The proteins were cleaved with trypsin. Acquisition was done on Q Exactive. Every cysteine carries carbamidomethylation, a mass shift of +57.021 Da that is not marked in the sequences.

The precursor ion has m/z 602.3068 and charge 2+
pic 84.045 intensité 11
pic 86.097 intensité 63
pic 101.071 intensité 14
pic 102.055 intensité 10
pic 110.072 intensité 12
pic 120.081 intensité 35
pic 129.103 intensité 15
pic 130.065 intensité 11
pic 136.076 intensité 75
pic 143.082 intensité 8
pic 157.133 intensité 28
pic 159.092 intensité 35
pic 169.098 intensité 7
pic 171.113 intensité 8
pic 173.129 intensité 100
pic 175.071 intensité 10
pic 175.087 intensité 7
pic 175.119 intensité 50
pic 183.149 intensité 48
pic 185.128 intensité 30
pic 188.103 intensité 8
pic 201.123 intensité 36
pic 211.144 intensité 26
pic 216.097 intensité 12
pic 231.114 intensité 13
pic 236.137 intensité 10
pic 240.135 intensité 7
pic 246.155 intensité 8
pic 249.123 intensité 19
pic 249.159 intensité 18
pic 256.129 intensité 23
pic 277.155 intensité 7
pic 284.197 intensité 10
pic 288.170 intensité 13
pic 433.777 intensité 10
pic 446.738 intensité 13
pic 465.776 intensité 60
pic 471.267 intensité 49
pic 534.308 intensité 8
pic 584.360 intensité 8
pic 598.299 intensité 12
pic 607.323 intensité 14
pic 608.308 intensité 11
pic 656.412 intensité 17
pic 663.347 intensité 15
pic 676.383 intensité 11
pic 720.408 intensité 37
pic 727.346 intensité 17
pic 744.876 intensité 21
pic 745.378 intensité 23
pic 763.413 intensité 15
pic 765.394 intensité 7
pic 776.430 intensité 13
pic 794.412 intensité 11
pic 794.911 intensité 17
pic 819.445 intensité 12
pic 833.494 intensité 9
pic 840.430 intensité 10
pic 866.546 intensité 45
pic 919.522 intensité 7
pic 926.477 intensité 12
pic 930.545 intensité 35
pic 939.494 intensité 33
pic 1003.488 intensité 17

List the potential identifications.
1. TVYLEYLM(ox)R: 99%

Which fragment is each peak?
y1 (175.119), y4 (598.299), y5 (727.346), y6 (840.430), y7 (1003.488), b2 (201.123), y4-64 (534.308), y5-64 (663.347), y6-64 (776.430), y7-64 (939.494), a2 (173.129), immonium E-18 (84.045), immonium L/I (86.097), immonium E (102.055), immonium Y (136.076)

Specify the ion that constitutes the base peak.
mz=173.129; ion=a2; description=the first 2 residues (TV), charge 1+, minus CO

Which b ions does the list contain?
b2.

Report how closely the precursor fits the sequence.
The calculated m/z is 602.3075, so the error is -1.2 ppm.